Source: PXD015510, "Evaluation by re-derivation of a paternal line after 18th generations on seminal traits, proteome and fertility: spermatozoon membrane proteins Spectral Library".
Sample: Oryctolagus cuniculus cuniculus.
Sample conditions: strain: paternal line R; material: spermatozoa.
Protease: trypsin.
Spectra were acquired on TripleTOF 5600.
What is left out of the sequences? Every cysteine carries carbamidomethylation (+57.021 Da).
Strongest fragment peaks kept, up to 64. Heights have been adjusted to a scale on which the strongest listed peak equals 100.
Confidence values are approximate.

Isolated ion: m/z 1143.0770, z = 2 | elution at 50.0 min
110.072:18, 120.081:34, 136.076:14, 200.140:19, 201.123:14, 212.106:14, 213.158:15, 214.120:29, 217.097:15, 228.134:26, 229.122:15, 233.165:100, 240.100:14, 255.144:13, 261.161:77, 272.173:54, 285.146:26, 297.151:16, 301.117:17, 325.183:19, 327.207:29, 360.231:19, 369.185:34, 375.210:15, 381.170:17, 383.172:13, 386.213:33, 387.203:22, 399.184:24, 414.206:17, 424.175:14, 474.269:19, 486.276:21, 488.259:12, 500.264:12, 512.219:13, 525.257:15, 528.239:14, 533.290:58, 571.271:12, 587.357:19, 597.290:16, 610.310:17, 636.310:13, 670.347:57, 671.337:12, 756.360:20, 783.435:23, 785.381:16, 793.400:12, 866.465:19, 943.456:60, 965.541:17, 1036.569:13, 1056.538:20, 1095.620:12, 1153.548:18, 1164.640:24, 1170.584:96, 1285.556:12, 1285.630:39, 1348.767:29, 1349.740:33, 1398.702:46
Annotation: 272.17 -> y2 +PR, 386.21 -> y3 +N, 533.29 -> y4 +F, 670.35 -> y5 +H, 783.44 -> y6 +L, 943.46 -> y7 +C, 1056.54 -> y8 +L, 1170.58 -> y9 +N, 1285.63 -> y10 +D, 1398.70 -> y11 +I, 261.16 -> b2 +FI, 360.23 -> b3 +V, 474.27 -> b4 +N, 587.36 -> b5 +L, 255.14 -> y2-17, 369.19 -> y3-17, 1153.55 -> y9-17, 233.17 -> a2, 200.14 -> int(NL-28), 212.11 -> int(NP), 214.12 -> int(VN), 228.13 -> int(NL), 301.12 -> int(GQD), 327.21 -> int(IVN), 110.07 -> immonium H, 120.08 -> immonium F
Candidate: FIVNLGQDIDNLCLHFNPR - 99%
Mods: only the fixed ones; Molecular formula: C102H157N29O29S; Precursor error: -1.2 ppm; Backbone bonds with an ion: 14 of 18; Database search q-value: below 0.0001; Protein match: Galectin (LGALS1, G1TPZ1); Residues: 30-48; Order not shown by the fragments: F1-I2, G6-D8, P18-R19